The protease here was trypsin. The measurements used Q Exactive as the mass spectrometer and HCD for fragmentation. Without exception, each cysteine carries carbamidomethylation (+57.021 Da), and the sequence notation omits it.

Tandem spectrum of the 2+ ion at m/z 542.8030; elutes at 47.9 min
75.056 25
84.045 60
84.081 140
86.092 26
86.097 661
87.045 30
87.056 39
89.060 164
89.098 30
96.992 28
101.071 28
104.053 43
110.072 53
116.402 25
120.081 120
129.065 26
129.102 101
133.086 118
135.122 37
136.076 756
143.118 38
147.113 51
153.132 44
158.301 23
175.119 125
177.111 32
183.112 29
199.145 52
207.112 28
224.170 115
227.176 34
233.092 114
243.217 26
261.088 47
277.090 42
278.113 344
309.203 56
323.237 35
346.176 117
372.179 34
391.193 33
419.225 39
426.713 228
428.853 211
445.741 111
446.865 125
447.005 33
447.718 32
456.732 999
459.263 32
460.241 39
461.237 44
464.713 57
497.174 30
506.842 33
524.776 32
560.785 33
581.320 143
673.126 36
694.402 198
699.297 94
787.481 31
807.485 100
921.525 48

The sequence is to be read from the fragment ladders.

The neutral mass is 1083.591 Da for the 2+ precursor at m/z 542.8030.

y-ion ladder, read starting at the C-terminus, from H2O plus a proton (19.018):
y1 153.132: +134.114 = K(+6.02)
y2 224.170: +71.038 = A
y3 323.237: +99.067 = V
y5 581.320: +258.083 = tentatively E + E
y6 694.402: +113.082 = L/I
y7 807.485: +113.083 = L/I
y8 921.525: +114.040 = N
What is left from the last y ion to MH+: 163.07 = Y

b ladder, read from the N-terminal end, beginning with a proton (1.007):
b2 278.113: +277.106 = a gap that could be N + Y
b3 391.193: +113.080 = L/I

Sequence with mass gaps: YNLL<258.083>VAK[Label:13C(6)]. Mass does not tell L from I, so L stands for either.

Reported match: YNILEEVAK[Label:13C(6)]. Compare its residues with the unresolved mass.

The gap of 258.083 is EE, calculated 258.085.
Total: 1083.591 Da calculated, 1083.591 Da from the precursor.

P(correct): 0.99
Fragment matches: y(1) 153.132; y(2) 224.170; y(3) 323.237; y(5) 581.320; y(6) 694.402; y(7) 807.485; y(8) 921.525; b(2) 278.113; b(3) 391.193; y(1)-H2O 135.122; b(2)-NH3 261.088; imm. E-H2O 84.045; imm. L/I 86.097; imm. N 87.056; imm. Y 136.076